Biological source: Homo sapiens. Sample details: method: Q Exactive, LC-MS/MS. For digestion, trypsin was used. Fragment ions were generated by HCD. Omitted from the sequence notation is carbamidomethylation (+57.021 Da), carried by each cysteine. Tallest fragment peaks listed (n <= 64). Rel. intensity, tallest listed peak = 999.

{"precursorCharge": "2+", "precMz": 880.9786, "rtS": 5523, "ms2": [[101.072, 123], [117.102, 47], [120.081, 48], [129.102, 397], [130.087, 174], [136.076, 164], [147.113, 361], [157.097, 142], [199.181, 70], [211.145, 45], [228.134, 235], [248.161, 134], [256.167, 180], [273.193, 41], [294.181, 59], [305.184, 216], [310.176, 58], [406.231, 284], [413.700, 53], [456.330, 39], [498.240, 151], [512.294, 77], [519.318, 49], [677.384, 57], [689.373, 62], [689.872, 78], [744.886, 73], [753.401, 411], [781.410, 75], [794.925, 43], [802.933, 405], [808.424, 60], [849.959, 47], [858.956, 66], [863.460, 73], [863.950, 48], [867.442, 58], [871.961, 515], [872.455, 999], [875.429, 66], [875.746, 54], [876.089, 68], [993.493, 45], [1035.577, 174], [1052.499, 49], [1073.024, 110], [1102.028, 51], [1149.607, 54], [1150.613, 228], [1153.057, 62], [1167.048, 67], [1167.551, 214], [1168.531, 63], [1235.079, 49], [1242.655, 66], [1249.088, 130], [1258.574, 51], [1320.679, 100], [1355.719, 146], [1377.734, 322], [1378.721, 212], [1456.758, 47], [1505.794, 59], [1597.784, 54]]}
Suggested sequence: GVVQGGLDTTRSALTGTK (very high, 99%)
Precursor error: -0.1 ppm
Share of listed intensity explained: 68%
Bond coverage: 11 of 17
Precursor neutral mass: 1759.943 Da
Ion assignments:
m/z 147.113: y1
m/z 248.161: y2
m/z 305.184: y3
m/z 406.231: y4
m/z 519.318: y5
m/z 677.384: y7
m/z 1035.577: y10
m/z 1150.613: y11
m/z 1377.734: y14
m/z 689.373: y14(2+)
m/z 1505.794: y15
m/z 753.401: y15(2+)
m/z 802.933: y16(2+)
m/z 157.097: b2
m/z 256.167: b3
m/z 1242.655: b13
m/z 1355.719: b14
m/z 1456.758: b15
m/z 130.087: y1-17
m/z 744.886: y15-17(2+)
m/z 129.102: a2
m/z 871.961: precursor-18(2+)
m/z 872.455: precursor-17(2+)
m/z 228.134: int. VQ
m/z 101.072: Q immonium
m/z 689.872: y14(2+) isotope